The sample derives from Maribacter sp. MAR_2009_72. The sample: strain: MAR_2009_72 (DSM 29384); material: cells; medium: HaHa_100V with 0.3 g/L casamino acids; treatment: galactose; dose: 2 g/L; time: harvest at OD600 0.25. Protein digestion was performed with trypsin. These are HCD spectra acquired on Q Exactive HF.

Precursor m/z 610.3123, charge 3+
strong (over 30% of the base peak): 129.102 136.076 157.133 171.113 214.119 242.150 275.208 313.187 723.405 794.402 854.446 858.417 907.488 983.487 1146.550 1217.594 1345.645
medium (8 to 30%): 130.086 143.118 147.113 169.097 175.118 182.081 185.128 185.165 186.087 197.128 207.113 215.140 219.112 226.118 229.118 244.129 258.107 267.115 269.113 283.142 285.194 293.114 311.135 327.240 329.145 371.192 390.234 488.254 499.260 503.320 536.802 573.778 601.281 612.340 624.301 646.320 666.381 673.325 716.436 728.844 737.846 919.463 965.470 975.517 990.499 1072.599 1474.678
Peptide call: unassigned